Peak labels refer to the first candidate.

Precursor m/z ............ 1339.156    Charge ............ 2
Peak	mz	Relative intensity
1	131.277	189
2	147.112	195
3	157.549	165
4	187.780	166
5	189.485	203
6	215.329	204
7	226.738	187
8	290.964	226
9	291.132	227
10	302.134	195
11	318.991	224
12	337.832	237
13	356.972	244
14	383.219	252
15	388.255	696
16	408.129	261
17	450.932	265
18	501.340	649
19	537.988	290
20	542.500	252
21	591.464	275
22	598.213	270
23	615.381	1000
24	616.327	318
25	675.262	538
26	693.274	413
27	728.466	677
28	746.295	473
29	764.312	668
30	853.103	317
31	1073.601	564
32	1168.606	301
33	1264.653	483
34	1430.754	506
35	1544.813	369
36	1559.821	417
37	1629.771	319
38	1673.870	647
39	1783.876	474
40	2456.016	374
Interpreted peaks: 147.112 = y1 +K, 388.255 = y4 +GAL, 501.340 = y5 +I, 615.381 = y6 +N, 728.466 = y7 +I, 1073.601 = y10 +DMV, 1430.754 = y13 +DEI, 693.274 = b6, 764.312 = b7 +A, 1783.876 = y17-NH3, 675.262 = b6-H2O, 746.295 = b7-H2O
Match: AFETEDAIQNGADEIDMVINIGALK
Assignment confidence: 90%
Lower-ranked matches: none in contention
PTMs: none
Explained intensity: 47%
Bonds covered: 9 of 24
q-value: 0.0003
Precursor neutral mass: 2676.297 Da

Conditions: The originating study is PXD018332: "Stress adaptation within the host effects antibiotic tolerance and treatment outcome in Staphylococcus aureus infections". Sampled organism(s): Staphylococcus aureus. The sample: extract: insoluble protein fraction, trypsin digest. The protein sample was treated with trypsin for digestion. Which instrument? Q Exactive.